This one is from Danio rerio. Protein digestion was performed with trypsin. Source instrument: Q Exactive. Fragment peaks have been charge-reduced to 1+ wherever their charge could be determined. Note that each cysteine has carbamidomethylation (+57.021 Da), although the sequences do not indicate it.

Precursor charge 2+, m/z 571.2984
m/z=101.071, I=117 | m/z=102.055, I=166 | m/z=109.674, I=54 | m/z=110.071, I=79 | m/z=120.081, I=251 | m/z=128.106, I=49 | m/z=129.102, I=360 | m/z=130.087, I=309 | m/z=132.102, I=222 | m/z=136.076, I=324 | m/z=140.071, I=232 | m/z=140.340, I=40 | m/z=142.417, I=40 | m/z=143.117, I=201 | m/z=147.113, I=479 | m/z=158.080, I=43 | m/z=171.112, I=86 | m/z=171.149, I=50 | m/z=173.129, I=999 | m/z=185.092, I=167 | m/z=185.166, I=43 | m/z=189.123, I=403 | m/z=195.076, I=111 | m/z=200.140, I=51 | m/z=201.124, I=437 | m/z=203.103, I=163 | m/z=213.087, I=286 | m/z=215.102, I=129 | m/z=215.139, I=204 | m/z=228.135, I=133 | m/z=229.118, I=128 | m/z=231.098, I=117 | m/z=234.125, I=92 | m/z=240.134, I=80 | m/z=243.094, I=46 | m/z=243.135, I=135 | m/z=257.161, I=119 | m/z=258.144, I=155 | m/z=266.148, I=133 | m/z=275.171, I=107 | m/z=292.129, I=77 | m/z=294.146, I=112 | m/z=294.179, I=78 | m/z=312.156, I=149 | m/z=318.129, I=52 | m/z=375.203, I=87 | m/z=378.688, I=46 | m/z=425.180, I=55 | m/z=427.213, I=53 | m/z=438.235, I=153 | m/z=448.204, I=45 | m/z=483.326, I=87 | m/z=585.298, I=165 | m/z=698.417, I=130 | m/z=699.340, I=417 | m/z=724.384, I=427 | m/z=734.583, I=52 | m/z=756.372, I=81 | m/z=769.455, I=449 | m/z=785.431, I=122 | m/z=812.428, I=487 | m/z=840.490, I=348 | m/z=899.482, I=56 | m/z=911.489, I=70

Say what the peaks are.
y1 = 147.113, y2 = 275.171, y3 = 438.235, y4 = 585.298, y5 = 699.340, y6 = 812.428, y7 = 911.489, b2 = 231.098, y1-H2O = 129.102, y1-NH3 = 130.087, y2-H2O = 257.161, y2-NH3 = 258.144, b2-H2O = 213.087, b3-H2O = 312.156, a1 = 102.055, a2 = 203.103, LNF internal = 375.203, NFY internal = 425.180, imm. Q = 101.071, imm. F = 120.081, imm. Y = 136.076

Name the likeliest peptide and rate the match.
ETVLNFYQK (99%)

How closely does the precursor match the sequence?
Computed m/z 571.2980, giving +0.6 ppm error.